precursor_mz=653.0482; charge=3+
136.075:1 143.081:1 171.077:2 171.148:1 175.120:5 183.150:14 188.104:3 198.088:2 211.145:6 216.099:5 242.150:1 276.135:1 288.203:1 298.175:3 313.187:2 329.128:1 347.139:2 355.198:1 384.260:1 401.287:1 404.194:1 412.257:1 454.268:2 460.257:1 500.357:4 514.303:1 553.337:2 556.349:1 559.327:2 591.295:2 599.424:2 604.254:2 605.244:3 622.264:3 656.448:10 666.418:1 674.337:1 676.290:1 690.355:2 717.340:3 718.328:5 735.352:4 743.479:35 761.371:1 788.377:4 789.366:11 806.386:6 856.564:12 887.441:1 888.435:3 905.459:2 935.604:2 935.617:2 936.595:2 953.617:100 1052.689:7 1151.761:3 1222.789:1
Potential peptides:
#1 NTMFGALAVVPLSGVVLLR - almost certain
Explained intensity: 92% | Bond coverage: 15 of 18 | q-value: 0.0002 | Source protein: Cytochrome bc1 complex Rieske iron-sulfur subunit (aioB, A0ABY3Z8I0) | Order not fixed by the main ion series: N1-T2, F4-A6
Assignments:
175.120  y1
183.150  PL-CO internal
188.104  a2
198.088  b2-H2O
211.145  PL internal
216.099  b2
242.150  GAL internal
276.135  FGA internal
288.203  y2
298.175  PLS internal
313.187  GALA internal
329.128  b3-H2O
347.139  b3
355.198  PLSG internal
384.260  y3-NH3
401.287  y3
454.268  PLSGV internal
500.357  y4
553.337  PLSGVV internal
599.424  y5
604.254  b6-H2O
605.244  b6-NH3
622.264  b6
656.448  y6
717.340  b7-H2O
718.328  b7-NH3
735.352  b7
743.479  y7
788.377  b8-H2O
789.366  b8-NH3
806.386  b8
856.564  y8
887.441  b9-H2O
888.435  b9-NH3
905.459  b9
935.604  y9-H2O
936.595  y9-NH3
953.617  y9
1052.689  y10
1151.761  y11
1222.789  y12

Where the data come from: The biological source of the sample is Streptomyces rimosus subsp. rimosus. Sample conditions: material: cells. Proteolysis was carried out with trypsin. Acquisition instrument: Q Exactive HF. The software merged each recognised isotope cluster into one peak at charge 1.